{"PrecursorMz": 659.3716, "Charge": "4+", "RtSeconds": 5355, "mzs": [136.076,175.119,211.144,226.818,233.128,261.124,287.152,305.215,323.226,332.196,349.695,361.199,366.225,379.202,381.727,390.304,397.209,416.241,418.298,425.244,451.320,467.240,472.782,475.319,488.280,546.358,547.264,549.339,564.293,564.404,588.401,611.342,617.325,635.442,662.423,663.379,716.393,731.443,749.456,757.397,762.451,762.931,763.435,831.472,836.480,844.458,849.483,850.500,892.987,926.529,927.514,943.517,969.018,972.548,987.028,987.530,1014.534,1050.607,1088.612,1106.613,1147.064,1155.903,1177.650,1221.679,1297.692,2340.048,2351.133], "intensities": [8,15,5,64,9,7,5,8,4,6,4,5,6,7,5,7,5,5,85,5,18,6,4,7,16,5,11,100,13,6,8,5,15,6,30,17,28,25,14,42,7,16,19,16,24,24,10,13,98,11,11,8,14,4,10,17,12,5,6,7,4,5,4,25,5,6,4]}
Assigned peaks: 136.076: imm(Y), 175.119: y1, 211.144: internal PI, 233.128: internal PY-CO, 261.124: internal PY, 305.215: tag ion, 349.695: y6-H2O^2+, 390.304: a1, 418.298: b1, 467.240: internal YFR, 488.280: y4, 549.339: b2, 564.293: internal PYFR, 611.342: y11^2+, 617.325: y5, 662.423: b3, 716.393: y6, 731.443: b4-H2O, 749.456: b4, 762.931: y13^2+, 763.435: y13^2+ 13C, 844.458: y14^2+, 850.500: b5, 892.987: y15^2+, 926.529: y8, 943.517: y16^2+, 987.028: y17^2+, 987.530: y17^2+ 13C, 1106.613: y10-H2O, 1221.679: y11
Candidate peptides: {"(tmtpro)-IMISTPYFRPPTPIVEALER": "confident, 99%"}
Modifications: a TMTpro tag on the N-terminus
Calculated mass: 2633.4576 Da
Error: -0.1 ppm
Intensity explained: 63%
Source protein: Phospholipase D family protein (Bd1516, Q6MMV7)
Residues: 593-612
Taxon: Bdellovibrio bacteriovorus
Order not shown by the fragments: F8-R9, P10-T12, P13-I14, A17-E19

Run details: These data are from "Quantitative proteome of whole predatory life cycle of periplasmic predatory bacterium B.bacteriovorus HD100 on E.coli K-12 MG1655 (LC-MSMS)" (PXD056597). The sample is from Bdellovibrio bacteriovorus HD100. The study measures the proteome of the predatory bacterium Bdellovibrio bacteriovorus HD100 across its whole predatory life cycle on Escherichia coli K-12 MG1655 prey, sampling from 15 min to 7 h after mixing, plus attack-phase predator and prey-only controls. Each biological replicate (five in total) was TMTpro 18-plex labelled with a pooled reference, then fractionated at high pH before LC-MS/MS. Sample conditions: strain: HD100 and K-12 MG1655; material: cell pellet; genotype: wild type; medium: Ca/HEPES buffer. Protease used: trypsin. MS/MS acquired on Orbitrap Fusion Lumos.